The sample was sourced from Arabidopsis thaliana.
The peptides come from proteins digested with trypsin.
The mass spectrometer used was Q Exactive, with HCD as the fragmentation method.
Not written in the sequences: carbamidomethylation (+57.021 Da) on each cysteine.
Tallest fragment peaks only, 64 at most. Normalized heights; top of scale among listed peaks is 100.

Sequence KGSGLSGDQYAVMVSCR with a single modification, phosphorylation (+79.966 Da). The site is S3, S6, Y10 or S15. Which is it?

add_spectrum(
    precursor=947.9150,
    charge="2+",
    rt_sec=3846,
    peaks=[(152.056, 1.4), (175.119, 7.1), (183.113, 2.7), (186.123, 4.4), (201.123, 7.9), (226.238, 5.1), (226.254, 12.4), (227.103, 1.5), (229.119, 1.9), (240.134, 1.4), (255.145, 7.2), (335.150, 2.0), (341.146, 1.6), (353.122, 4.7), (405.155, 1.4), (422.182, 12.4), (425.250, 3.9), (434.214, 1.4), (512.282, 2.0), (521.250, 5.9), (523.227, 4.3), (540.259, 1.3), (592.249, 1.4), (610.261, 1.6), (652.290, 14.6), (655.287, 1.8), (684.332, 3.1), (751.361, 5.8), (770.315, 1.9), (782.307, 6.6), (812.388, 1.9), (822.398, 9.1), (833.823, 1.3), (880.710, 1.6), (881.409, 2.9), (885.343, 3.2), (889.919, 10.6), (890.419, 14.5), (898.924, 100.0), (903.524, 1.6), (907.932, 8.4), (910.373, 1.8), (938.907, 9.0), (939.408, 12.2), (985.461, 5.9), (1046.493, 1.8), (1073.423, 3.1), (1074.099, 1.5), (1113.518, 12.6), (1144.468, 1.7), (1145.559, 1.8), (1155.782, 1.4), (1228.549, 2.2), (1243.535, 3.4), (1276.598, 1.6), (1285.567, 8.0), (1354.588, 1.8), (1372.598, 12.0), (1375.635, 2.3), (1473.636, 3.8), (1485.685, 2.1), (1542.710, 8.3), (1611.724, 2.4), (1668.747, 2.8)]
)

Judged by b3 at 353.122, y12 at 1372.598 and y14 at 1542.710, the fit is to S3 and not to S6. y9 at 1113.518, y12 at 1372.598 and y14 at 1542.710 will fit S3 but will not fit Y10. Placement on S3 fits y3 at 422.182, y5 at 652.290 and y9 at 1113.518; placement on S15 does not. The modification is placed on S3, which gives KGS[Phospho]GLSGDQYAVMVSCR.

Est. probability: 99%
What each peak is:
175.119  y1
183.113  internal LS-H2O
186.123  b2
201.123  internal LS
255.145  b3-H3PO4
335.150  y2
353.122  b3
405.155  y3-NH3
422.182  y3
425.250  b5-H3PO4
512.282  b6-H3PO4
521.250  y4
523.227  b5
592.249  b6-H2O
610.261  b6
652.290  y5
684.332  b8-H3PO4
751.361  y6
782.307  b8
812.388  b9-H3PO4
822.398  y7
898.924  parent-H3PO4++
910.373  b9
938.907  parent-H2O++
939.408  parent-NH3++
985.461  y8
1046.493  b11-H3PO4
1073.423  b10
1113.518  y9
1144.468  b11
1145.559  b12-H3PO4
1228.549  y10
1243.535  b12
1276.598  b13-H3PO4
1285.567  y11
1354.588  y12-H2O
1372.598  y12
1473.636  b14
1485.685  y13
1542.710  y14
1611.724  y15-H3PO4
1668.747  y16-H3PO4